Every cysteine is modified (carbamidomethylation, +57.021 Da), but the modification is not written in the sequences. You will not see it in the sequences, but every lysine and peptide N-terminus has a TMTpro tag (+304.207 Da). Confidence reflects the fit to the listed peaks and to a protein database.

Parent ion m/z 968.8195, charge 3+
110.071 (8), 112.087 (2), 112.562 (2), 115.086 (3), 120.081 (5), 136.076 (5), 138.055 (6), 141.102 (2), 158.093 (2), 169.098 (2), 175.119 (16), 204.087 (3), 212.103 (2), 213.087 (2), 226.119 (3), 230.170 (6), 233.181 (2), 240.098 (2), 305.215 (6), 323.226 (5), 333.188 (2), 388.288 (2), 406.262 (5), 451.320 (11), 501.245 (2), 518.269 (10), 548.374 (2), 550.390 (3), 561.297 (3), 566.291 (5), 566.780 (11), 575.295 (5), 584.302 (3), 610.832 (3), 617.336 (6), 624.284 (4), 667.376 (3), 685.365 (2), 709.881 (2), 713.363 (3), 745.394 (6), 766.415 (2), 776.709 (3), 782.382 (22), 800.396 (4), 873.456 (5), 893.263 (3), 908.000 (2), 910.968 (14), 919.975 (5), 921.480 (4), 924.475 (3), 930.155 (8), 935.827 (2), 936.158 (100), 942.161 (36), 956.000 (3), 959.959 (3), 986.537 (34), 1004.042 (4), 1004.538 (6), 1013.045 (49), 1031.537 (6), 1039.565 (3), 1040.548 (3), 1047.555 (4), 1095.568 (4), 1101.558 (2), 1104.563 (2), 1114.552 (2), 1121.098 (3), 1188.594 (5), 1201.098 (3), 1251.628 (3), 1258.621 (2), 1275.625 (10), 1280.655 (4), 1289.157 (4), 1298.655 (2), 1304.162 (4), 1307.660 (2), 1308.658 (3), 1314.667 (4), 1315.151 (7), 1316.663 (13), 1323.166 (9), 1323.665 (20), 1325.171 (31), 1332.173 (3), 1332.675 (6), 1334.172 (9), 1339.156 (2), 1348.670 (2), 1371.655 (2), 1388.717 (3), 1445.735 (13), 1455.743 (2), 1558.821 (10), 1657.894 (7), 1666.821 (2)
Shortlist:
- TCFS[Phospho]PNRVIGLSSDLQQVGGASAR (prob. 0.99)
Monoisotopic mass: 2903.4285 Da
Error: +2.8 ppm
Share of listed intensity explained: 58%
Backbone bonds with an ion: 18 of 23
Species: Homo sapiens
Neutral mass: 2903.437 Da
Fragment assignments: 936.158 is prec-98(3+), 1013.045 is y20(2+), 986.537 is y10, 782.382 is b4-98, 175.119 is y1, 910.968 is b14-98(2+), 1316.663 is b23-98(2+), 1445.735 is y15, 518.269 is y6, 1558.821 is y16, 1275.625 is y13, 1657.894 is y17, 1031.537 is b16-98(2+), 1004.538 is y20-17(2+), 305.215 is tag ion, 745.394 is y8, 617.336 is y7, 406.262 is b1, 575.295 is b7-98(2+), 120.081 is imm(F), 873.456 is y9, 1188.594 is y12, 566.291 is b2, 1047.555 is y21-98(2+), 1095.568 is b17-98(2+), 1004.042 is y20-18(2+), 624.284 is b7(2+), 1388.717 is y14, 1121.098 is y22-98(2+), 959.959 is b14(2+), 713.363 is b3, 1201.098 is y23-98(2+), 956.000 is y19-17(2+), 501.245 is y6-17, 158.093 is y1-17, 766.415 is b11-98(2+), 709.881 is b10-98(2+), 1101.558 is y11, 112.087 is imm(R-17), 212.103 is internal PN, 685.365 is a3, 333.188 is y3

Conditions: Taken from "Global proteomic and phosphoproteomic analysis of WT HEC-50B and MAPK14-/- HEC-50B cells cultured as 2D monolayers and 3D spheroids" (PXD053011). Biological source: Homo sapiens. The sample: strain: HEC-50B; material: cells; time: 12 days culture; extract: phosphopeptides (Fe-NTA enrichment); mixed conditions: wild type and MAPK14 knockout, 2D monolayer and 3D spheroid; fraction: 2. The peptides result from digestion with trypsin. Fragmentation by HCD; spectra measured on Orbitrap Exploris 480.